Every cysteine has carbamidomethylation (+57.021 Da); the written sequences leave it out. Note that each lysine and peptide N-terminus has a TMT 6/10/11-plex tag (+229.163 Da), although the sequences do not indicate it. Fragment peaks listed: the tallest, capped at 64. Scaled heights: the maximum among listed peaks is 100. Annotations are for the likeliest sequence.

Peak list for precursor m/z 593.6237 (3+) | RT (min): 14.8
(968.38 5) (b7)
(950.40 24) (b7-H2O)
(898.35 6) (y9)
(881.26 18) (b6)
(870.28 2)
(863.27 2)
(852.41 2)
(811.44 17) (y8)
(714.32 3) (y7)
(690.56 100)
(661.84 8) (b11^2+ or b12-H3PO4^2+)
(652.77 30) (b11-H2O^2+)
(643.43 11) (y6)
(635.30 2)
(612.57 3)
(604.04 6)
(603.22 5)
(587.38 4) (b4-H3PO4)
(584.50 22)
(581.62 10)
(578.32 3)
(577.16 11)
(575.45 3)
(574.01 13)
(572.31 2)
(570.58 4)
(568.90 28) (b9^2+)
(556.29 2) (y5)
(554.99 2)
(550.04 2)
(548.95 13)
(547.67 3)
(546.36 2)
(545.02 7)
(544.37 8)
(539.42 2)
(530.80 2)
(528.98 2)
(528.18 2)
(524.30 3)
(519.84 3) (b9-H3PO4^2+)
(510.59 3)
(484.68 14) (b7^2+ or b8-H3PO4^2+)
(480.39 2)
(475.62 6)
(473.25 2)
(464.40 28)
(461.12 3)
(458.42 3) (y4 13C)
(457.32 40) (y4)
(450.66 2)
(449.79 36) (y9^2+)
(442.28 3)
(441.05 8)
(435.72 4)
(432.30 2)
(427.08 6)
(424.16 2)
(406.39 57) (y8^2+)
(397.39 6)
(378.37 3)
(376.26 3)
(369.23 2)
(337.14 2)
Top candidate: NSSS(+79.97)PVSPASVPGQR
Probability correct: 0.70
Close rivals: NSS(+79.97)SPVSPASVPGQR, 0.15; NS(+79.97)SSPVSPASVPGQR, 0.15
The fragments leave the site open.
From protein: Probable E3 ubiquitin-protein ligase IRF2BPL (IRF2BPL, Q9H1B7)
Position in protein: 656-670
Protein's organism: Homo sapiens

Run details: The sample was obtained from Homo sapiens. The sample: strain: HEK293T; material: cells; extract: phosphopeptide enrichment (Fe-NTA); fraction: 4. The proteins had been digested by trypsin. The spectra come from Orbitrap Fusion Lumos, and fragmentation was by CID. Fragments were measured at unit resolution, so match them within 0.5 m/z.